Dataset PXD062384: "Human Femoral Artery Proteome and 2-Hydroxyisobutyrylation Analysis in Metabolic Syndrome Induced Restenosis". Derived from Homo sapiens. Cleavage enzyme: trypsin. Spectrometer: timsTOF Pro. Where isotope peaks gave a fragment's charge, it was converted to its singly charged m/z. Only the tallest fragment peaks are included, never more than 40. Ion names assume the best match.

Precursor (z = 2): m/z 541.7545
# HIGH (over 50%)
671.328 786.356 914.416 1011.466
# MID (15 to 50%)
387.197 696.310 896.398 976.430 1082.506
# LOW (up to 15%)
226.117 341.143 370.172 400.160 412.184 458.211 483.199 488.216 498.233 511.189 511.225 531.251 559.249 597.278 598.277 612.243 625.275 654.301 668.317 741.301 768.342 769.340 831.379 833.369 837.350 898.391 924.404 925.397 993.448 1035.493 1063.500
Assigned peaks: 387.197 = y3; 671.328 = y5; 786.356 = y6; 914.416 = y7; 1011.466 = y8; 412.184 = b4; 559.249 = b5; 696.310 = b6; 370.172 = y3-NH3; 654.301 = y5-NH3; 768.342 = y6-H2O; 896.398 = y7-H2O; 993.448 = y8-H2O; 668.317 = a6; 1082.506 = p; 226.117 = internal-PQ; 400.160 = internal-DFH; 488.216 = internal-PQDF; 625.275 = internal-PQDFH
Best match: APQDFHPDR (0.99)
Elemental formula: C47H67N15O15
Calculated mass: 1081.4941 Da
Mass error: +0.3 ppm
Cleavages seen: 6 of 8
Organism: Homo sapiens
Measured neutral mass: 1081.494 Da
Order taken from the database: P7-R9